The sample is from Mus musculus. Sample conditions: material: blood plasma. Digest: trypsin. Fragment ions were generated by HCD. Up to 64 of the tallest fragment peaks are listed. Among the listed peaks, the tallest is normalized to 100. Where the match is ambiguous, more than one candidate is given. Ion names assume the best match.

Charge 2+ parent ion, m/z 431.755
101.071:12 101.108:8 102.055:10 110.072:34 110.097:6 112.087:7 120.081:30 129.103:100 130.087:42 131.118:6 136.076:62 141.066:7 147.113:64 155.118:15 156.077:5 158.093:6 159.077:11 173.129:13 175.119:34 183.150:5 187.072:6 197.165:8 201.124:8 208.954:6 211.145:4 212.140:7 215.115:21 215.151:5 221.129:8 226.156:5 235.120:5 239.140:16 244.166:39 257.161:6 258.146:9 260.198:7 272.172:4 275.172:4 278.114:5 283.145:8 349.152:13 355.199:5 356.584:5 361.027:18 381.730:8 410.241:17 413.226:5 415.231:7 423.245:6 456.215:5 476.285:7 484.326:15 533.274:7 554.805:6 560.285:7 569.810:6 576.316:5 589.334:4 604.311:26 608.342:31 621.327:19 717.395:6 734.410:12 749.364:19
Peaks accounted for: y1 +K at 147.11 | y2 +P at 244.17 | y5 +TFE at 621.33 | y6 +I at 734.41 | y1-H2O at 129.10 | y1-NH3 at 130.09 | y2-H2O at 226.16 | y3-H2O at 355.20 | y6-NH3 at 717.40 | a1 at 101.11 | precursor-NH3²⁺ at 423.25 | imm E at 102.06 | imm F at 120.08
Rank 1: KITFEPK, 95%
Chemical formula: C41H67N9O11 | Bonds covered: 4 of 6 | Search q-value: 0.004 | Species: Mus musculus | Stretches of unproven order: T3-E5